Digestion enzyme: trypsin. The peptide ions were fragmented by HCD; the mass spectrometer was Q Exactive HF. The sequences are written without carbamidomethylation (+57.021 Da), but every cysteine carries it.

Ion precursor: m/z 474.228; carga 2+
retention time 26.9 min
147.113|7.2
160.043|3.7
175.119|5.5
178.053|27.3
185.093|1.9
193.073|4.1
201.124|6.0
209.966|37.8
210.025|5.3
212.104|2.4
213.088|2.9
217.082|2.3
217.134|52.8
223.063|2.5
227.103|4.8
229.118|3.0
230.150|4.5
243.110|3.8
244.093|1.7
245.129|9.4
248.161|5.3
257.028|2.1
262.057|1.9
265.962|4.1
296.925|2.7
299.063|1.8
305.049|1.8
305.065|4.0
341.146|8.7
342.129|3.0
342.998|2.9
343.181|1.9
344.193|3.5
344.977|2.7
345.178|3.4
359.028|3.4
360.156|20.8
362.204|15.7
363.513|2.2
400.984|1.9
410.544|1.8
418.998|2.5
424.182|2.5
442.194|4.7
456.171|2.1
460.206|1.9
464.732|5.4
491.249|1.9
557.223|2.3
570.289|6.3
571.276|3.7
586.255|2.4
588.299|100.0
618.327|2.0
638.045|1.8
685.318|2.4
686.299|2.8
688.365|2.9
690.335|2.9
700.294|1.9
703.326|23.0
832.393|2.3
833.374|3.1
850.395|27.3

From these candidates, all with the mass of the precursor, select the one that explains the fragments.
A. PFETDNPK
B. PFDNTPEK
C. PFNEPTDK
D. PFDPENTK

(D)

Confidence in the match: 99%
Explained peaks: 147.113 is y1, 248.161 is y2, 362.204 is y3, 491.249 is y4, 588.299 is y5, 703.326 is y6, 850.395 is y7, 245.129 is b2, 360.156 is b3, 586.255 is b5, 700.294 is b6, 230.150 is y2-H2O, 344.193 is y3-H2O, 345.178 is y3-NH3, 570.289 is y5-H2O, 571.276 is y5-NH3, 685.318 is y6-H2O, 686.299 is y6-NH3, 833.374 is y7-NH3, 217.134 is a2, 185.093 is int(DP-CO), 213.088 is int(DP), 227.103 is int(PE), 244.093 is int(EN), 341.146 is int(PEN), 342.129 is int(DPE), 442.194 is int(PENT), 456.171 is int(DPEN)